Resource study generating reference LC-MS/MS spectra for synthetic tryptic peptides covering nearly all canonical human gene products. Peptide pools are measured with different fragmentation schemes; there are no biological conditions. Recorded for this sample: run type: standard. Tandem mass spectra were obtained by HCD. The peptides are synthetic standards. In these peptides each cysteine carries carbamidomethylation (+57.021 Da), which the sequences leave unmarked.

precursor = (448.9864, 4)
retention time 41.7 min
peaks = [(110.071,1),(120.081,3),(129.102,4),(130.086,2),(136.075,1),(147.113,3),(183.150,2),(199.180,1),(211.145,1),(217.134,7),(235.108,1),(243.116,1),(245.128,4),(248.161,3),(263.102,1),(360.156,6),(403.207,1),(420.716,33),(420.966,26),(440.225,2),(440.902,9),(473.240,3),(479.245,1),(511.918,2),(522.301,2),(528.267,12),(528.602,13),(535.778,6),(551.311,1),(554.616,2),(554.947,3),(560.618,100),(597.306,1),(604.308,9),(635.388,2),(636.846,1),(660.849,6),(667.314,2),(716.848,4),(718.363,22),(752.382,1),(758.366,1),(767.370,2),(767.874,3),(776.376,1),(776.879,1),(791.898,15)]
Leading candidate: IPFDIHCMRIYVTK
Confidence: very strong
Modifications: only the fixed ones
Precursor error: +0.0 ppm
Bond coverage: 8 of 13
Neutral mass: 1791.916 Da
Order not fixed by the main ion series: C7-V12
Fragment matches:
immonium H 110.07
immonium F 120.08
y1-H2O 129.10
y1-NH3 130.09
immonium Y 136.08
y1 147.11
a2 183.15
b2 211.15
internal PF-CO 217.13
internal FD-CO 235.11
internal PF 245.13
y2 248.16
internal FD 263.10
internal PFD 360.16
y9 3+ 403.21
y13 4+ 420.72
y13 4+ 13C 420.97
y10 3+ 440.90
b4 473.24
y11 3+ 479.25
y12 3+ 528.27
y12 3+ 13C 528.60
y8 2+ 535.78
y13 3+ 560.62
y9 2+ 604.31
y10 2+ 660.85
y11 2+ 718.36
y12 2+ 791.90